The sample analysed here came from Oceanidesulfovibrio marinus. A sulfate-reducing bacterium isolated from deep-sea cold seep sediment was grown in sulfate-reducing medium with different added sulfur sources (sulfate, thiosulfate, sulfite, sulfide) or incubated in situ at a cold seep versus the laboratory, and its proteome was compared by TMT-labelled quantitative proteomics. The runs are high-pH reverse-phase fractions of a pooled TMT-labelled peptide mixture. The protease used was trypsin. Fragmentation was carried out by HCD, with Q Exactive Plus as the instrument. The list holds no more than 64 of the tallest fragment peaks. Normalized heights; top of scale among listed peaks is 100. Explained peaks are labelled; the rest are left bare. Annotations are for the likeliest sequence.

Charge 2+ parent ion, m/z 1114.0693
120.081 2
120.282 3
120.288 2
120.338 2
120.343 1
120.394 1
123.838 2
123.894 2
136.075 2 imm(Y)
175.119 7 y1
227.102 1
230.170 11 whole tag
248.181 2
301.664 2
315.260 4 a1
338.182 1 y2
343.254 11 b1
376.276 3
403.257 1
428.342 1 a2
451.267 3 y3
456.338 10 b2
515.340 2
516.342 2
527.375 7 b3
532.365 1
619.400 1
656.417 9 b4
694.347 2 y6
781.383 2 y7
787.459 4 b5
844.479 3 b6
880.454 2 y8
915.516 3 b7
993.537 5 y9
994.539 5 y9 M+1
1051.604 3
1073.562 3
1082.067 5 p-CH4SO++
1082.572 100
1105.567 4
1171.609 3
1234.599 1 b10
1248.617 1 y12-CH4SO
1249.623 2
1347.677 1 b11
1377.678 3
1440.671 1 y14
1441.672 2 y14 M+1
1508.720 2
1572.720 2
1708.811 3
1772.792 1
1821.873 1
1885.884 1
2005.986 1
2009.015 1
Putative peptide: (tmt)-LLAEMGAGM(ox)DIVSGGELYR - 0.99
PTMs: a TMT 6/10/11-plex tag on the N-terminus and oxidation on M9
Theoretical neutral mass: 2226.1227 Da
Matched intensity: 40%
Backbone bonds with an ion: 14 of 18
From protein: Diaminopimelate decarboxylase (lysA, A0ABX6NBZ9)
Position in protein: 70-88
Precursor neutral mass: 2226.124 Da